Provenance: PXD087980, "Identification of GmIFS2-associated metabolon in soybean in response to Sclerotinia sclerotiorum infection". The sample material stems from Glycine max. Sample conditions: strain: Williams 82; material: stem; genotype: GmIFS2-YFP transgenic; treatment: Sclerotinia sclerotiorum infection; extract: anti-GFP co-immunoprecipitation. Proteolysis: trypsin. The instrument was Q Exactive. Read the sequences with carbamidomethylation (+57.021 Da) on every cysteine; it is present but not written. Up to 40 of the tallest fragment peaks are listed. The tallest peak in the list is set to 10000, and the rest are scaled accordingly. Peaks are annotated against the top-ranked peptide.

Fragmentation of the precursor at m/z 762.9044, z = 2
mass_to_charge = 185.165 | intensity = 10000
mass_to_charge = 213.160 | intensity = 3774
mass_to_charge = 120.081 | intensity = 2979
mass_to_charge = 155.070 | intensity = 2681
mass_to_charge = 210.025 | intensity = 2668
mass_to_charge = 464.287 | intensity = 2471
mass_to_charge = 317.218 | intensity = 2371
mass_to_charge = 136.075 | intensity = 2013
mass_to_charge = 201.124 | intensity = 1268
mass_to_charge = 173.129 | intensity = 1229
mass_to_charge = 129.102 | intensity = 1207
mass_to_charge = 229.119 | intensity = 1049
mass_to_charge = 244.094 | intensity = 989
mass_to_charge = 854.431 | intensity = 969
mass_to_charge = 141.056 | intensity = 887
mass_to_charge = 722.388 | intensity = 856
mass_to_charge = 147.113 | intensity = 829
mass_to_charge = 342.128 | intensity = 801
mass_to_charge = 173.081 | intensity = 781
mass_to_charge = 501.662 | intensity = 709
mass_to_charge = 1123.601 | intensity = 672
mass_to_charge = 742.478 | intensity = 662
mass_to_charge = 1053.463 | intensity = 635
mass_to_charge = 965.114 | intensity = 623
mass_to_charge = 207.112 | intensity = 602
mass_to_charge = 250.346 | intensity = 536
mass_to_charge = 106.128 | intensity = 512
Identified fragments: y1 +K (147.113) | y3 +GL (317.218) | y4 +F (464.287) | y7 +DQF (854.431) | b2 +IV (213.160) | y1-H2O (129.102) | y6-NH3 (722.388) | a2 (185.165) | int TV-CO (173.129) | int TV (201.124) | int VE (229.119) | int DQ (244.094) | F immonium (120.081)
Possible sequences:
  IVEETVDQFFGLK (90%)
Formula: C71H109N15O22
Calculated monoisotopic mass: 1523.7872 Da
Precursor mass error: +4.6 ppm
Intensity explained: 67%
Cleavages seen: 5 of 12